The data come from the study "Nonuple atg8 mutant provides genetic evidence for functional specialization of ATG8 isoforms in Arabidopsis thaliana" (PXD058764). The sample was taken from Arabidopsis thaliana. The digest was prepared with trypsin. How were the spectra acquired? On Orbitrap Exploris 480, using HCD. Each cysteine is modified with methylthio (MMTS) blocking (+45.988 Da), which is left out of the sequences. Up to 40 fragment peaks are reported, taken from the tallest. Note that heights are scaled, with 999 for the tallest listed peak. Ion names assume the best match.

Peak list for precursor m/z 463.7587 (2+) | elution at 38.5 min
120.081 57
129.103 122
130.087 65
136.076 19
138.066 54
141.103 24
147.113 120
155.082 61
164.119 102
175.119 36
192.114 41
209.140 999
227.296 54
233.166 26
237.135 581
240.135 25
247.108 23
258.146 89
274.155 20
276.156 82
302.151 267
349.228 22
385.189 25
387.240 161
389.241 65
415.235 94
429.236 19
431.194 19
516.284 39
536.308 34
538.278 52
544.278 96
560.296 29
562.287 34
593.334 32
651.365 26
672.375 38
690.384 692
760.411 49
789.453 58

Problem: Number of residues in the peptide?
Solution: 8 residues.

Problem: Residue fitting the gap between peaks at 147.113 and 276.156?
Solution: The spacing comes out at 129.043. That corresponds to glutamate (E), residue mass 129.043.

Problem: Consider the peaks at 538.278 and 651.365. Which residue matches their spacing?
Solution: Delta = 113.087; match: leucine or isoleucine (L/I) (residue mass 113.084).

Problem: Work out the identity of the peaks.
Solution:
120.081,imm F
129.103,y1-H2O+
130.087,y1-NH3+
147.113,y1+
155.082,internal PG
209.140,a2+
237.135,b2+
258.146,y2-H2O+
276.156,y2+
302.151,internal PGF
389.241,y3+
415.235,internal PGFI
536.308,y4+
538.278,b5+
544.278,internal PGFIE
593.334,y5+
651.365,b6+
672.375,y6-H2O+
690.384,y6+
789.453,y7+

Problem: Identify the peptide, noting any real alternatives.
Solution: HVPGFIEK (confident, 99%)

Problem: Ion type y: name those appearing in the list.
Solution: y1, y2, y3, y4, y5, y6 and y7.

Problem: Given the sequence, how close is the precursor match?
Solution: Calculated m/z: 463.7584; error: +0.7 ppm.